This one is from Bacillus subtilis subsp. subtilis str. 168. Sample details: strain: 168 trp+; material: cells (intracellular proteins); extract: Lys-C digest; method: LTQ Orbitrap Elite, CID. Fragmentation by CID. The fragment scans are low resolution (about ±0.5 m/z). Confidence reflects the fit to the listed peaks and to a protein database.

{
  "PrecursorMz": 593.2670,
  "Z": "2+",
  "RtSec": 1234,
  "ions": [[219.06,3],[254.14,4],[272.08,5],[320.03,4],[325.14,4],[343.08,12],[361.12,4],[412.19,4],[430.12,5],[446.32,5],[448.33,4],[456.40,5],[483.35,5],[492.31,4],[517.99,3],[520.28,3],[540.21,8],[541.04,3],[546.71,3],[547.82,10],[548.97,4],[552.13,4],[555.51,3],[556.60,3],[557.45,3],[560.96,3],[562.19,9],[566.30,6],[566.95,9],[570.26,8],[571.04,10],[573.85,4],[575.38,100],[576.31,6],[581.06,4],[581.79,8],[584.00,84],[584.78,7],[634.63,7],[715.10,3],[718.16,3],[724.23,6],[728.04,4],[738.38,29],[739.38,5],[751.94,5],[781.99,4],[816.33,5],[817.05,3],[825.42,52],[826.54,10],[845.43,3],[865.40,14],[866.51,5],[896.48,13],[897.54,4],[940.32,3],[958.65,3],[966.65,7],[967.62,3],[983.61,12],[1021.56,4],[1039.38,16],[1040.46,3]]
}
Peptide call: N[Deamidated]SSASYEEAVK
Match confidence: 98%
Modifications: deamidation on N1; Molecular formula: C49H76N12O22; Calculated monoisotopic mass: 1184.5197 Da; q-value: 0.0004; Species: Bacillus subtilis; Order not shown by the fragments: N1-S2, E8-A9
Identified fragments: b3-H2O 272.08 | b4-H2O 343.08 | b4 361.12 | b5-H2O 430.12 | y4 446.32 | b5 448.33 | y9²⁺ 492.31 | y5 575.38 | y5+i 576.31 | precursor-H2O²⁺ 584.00 | y6 738.38 | y6+i 739.38 | y7 825.42 | y7+i 826.54 | y8 896.48 | y8+i 897.54 | b9 940.32 | y9 983.61 | b10 1039.38 | b10+i 1040.46